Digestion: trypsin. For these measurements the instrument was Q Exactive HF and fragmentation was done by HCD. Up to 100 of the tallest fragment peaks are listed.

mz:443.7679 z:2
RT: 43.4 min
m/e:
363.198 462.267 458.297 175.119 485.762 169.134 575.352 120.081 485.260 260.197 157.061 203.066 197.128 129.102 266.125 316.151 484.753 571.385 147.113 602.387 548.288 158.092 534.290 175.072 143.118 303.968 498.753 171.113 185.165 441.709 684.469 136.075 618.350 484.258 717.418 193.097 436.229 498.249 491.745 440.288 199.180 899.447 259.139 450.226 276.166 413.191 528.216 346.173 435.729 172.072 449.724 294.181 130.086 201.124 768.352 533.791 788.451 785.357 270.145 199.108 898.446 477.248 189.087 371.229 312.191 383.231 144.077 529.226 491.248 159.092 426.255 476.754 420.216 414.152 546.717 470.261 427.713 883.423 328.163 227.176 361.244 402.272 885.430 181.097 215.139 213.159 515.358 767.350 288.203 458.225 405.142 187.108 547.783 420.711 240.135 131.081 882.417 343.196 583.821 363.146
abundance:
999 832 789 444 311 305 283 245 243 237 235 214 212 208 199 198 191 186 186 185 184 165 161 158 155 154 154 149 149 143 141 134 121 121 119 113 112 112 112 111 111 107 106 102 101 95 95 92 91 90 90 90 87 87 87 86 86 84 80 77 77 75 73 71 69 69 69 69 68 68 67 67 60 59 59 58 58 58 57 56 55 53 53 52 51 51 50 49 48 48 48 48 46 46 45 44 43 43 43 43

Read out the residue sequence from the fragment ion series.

Precursor m/z 443.7679, charge 2+, neutral mass 885.521 Da.

The y-ion series, read from the C-terminus, with a start of 19.018 (water plus a proton):
y1 147.113: +128.095 = K
y2 260.197: +113.084 = L/I
y3 361.244: +101.047 = T
y4 458.297: +97.053 = P
y5 571.385: +113.088 = L/I
y6 684.469: +113.084 = L/I
Gap from the last y ion to MH+: 202.06 = a gap that may be A + M, or D + S (this step gives no order)

Reading from the N-terminal end, the b series starts at a proton (1.007):
b2 203.066: +202.059 = a gap that may be A + M, or D + S (this step gives no order)
b3 316.151: +113.085 = L/I

Sequence with mass gaps: <202.059>LLPTLK. L is written for L/I.

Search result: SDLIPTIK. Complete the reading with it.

202.059 = SD (calculated 202.059)
Its calculated mass is 885.517 Da, and the precursor gives 885.521.

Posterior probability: 0.99
Peaks accounted for: y4 = 458.297, y2 = 260.197, b2 = 203.066, y1-H2O = 129.102, b3 = 316.151, y5 = 571.385, y1 = 147.113, a2 = 175.072, y6 = 684.469, y4-H2O = 440.288, y1-NH3 = 130.086, y3 = 361.244